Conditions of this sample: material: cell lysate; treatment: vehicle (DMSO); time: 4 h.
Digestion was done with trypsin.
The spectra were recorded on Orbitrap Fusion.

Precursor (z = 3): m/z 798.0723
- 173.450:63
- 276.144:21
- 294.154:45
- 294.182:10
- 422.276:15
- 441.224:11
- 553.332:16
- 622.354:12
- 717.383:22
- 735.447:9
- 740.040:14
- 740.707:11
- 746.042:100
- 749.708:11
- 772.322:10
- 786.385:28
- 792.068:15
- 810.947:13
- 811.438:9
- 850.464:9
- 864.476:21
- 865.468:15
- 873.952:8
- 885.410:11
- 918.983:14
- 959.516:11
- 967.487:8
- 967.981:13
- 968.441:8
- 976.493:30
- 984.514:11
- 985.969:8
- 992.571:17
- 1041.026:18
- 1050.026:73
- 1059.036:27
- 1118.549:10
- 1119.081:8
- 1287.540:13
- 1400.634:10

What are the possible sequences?
1) GVHFDTDLTADDLKELAEKFK | 0.99

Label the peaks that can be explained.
{"b3-H2O": 276.144, "b3": 294.154, "y2": 294.182, "y3": 422.276, "b4": 441.224, "y9++": 553.332, "y5": 622.354, "y6": 735.447, "y19+++": 746.042, "b7": 772.322, "precursor-H2O+++": 792.068, "y14++": 810.947, "y7": 864.476, "b8": 885.410, "y16++": 918.983, "y17-H2O++": 967.487, "y17-NH3++": 967.981, "b9-H2O": 968.441, "y17++": 976.493, "b18++": 985.969, "y8": 992.571, "b19-H2O++": 1041.026, "b19++": 1050.026, "y19++": 1118.549, "b12": 1287.540, "b13": 1400.634}